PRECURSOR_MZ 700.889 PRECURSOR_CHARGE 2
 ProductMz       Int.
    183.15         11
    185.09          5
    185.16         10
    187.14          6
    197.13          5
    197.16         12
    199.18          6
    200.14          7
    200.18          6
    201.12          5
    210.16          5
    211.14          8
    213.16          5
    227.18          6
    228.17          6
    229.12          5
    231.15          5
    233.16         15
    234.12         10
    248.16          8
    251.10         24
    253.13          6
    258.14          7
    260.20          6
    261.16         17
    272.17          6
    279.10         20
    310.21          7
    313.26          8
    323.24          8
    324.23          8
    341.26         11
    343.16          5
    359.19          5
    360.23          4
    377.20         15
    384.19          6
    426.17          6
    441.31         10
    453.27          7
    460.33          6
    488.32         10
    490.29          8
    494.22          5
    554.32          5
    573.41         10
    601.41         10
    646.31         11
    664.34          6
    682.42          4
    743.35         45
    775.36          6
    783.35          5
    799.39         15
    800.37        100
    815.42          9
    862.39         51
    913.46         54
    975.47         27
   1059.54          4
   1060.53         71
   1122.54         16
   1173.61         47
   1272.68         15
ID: KVIFIGPPGN(deam)AMR - 0.95
Elemental formula: C64H105N17O16S
Calculated mass: 1399.7646 Da
Explained intensity: 57%
Bonds covered: 7 of 12
Precursor neutral mass: 1399.763 Da
Stretches of unproven order: P7-N10, A11-R13
Peak assignments:
185.16,int. VI-CO
200.18,a2
210.16,b2-H2O
211.14,b2-NH3
213.16,int. VI
228.17,b2
233.16,int. IF-CO
261.16,int. IF
313.26,a3
323.24,b3-H2O
324.23,b3-NH3
341.26,b3
360.23,int. VIF
377.20,y3
460.33,a4
488.32,b4
573.41,a5
601.41,b5
743.35,y7
783.35,y8-NH3
800.37,y8
913.46,y9
1060.53,y10
1173.61,y11
1272.68,y12

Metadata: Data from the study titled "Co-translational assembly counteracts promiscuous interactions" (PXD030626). The sample derives from Saccharomyces cerevisiae. Recorded for this sample: material: affinity pull-down eluate. The protein sample was treated with trypsin for digestion. The instrument used was Orbitrap Fusion Lumos. The peak lists were processed by MaxQuant, which moves fragments of known charge to their 1+ m/z.